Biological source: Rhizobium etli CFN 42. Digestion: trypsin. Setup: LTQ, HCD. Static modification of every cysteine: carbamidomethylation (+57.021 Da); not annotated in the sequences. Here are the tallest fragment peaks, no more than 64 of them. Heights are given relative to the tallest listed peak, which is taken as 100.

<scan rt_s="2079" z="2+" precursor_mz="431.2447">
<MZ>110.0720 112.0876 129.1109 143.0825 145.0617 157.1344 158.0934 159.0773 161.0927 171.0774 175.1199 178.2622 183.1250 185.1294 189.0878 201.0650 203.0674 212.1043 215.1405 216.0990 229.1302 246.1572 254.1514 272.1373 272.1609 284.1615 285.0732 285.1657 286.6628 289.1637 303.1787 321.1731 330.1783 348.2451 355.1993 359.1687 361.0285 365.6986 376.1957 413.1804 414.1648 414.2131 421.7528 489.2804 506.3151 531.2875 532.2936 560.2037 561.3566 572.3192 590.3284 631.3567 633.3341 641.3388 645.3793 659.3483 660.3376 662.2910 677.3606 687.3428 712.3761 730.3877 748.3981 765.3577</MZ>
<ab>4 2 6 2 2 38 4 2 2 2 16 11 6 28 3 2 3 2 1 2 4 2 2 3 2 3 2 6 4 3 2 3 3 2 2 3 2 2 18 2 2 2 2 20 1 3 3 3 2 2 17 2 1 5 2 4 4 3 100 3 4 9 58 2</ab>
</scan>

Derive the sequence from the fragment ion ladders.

The precursor at m/z 431.2447 with charge 2+ has a neutral mass of 860.475 Da.

Beginning at water plus a proton (19.018), read the y ions from the C-terminus:
y1 175.1199: +156.1021 = R
y2 289.1637: +114.0438 = N
y3 376.1957: +87.0320 = S
y4 489.2804: +113.0847 = L/I
y5 590.3284: +101.0480 = T
y6 677.3606: +87.0322 = S
y7 748.3981: +71.0375 = A
Step from the last y ion to MH+: 113.08 = L/I

Stepping through the b ions from the N-terminus, beginning from a proton (1.007):
b2 185.1294: +184.1221 = possibly A + L/I
b3 272.1609: +87.0315 = S

With a calculated mass of 860.472 Da, IASTLSNR is the matched peptide. The ladders do not distinguish L from I.

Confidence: 99%
Annotated peaks: imm. R-NH3 = 112.0876, a2 = 157.1344, y1-NH3 = 158.0934, internal AS = 159.0773, internal ST-CO = 161.0927, internal ST-H2O = 171.0774, y1 = 175.1199, b2 = 185.1294, internal ST = 189.0878, internal TL = 215.1405, b3-H2O = 254.1514, y2-NH3 = 272.1373, b3 = 272.1609, y5-H2O++ = 286.6628, y2 = 289.1637, y6-H2O++ = 330.1783, b4-H2O = 355.1993, y3-NH3 = 359.1687, y7-H2O++ = 365.6986, y3 = 376.1957, y4 = 489.2804, y5-H2O = 572.3192, y5 = 590.3284, y6-H2O = 659.3483, y6-NH3 = 660.3376, y6 = 677.3606, y7-H2O = 730.3877, y7 = 748.3981